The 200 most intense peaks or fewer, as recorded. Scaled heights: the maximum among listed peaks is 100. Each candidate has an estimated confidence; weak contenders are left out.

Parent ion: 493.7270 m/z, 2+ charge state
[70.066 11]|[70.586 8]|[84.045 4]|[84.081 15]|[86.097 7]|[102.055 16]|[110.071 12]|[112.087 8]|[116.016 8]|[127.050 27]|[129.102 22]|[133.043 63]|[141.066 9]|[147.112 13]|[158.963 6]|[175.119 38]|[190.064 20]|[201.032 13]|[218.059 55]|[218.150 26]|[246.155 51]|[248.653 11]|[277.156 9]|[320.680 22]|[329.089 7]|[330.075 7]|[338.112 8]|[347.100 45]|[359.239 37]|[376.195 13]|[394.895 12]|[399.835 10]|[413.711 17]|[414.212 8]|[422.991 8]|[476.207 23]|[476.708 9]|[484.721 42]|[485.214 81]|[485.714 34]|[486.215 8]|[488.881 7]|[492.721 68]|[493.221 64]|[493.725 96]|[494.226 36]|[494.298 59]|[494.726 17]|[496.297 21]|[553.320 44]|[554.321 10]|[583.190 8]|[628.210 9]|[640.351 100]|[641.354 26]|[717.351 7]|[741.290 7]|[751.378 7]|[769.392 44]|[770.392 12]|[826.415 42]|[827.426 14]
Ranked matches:
#1 C(+57.02)GESGHLAR (confident, 99%)
Modified residues: carbamidomethylation on C1 | Intensity explained: 69% | Backbone bonds with an ion: 8 of 8 | Source protein: CCHC-type zinc finger nucleic acid binding protein (CNBP, P62633) | Position in protein: 161-169 | Observed mass: 985.439 Da | Order taken from the database: none
Identified fragments: 84.05: imm(E-H2O) | 86.10: imm(L/I) | 102.06: imm(E) | 110.07: imm(H) | 112.09: imm(R-NH3) | 133.04: a1 | 175.12: y1 | 190.06: a2 | 218.06: b2 | 246.16: y2 | 248.65: y4 2+ | 320.68: y6 2+ | 329.09: b3-H2O | 347.10: b3 | 359.24: y3 | 376.20: y7-H2O 2+ | 413.71: y8 2+ | 414.21: y8 2+ iso1 | 484.72: precursor-H2O 2+ | 485.21: precursor-NH3 2+ | 485.71: precursor-NH3 2+ iso1 | 486.22: precursor-NH3 2+ iso2 | 493.73: precursor 2+ | 494.23: precursor 2+ iso1 | 494.73: precursor 2+ iso2 | 496.30: y4 | 553.32: y5 | 554.32: y5 iso1 | 628.21: b6 | 640.35: y6 | 641.35: y6 iso1 | 741.29: b7 | 751.38: y7-H2O | 769.39: y7 | 770.39: y7 iso1 | 826.42: y8

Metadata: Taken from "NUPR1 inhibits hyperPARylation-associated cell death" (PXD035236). Sample species: Homo sapiens. Sample details: strain: MiaPaCa-2; material: cell lysate immunoprecipitate; genotype: GFP-NUPR1 overexpression; treatment: control (complete DMEM); time: 24 h; extract: anti-GFP immunoprecipitation (GFP-Trap). Digestion of the proteins employed trypsin. Which instrument and fragmentation? Q Exactive Plus and HCD.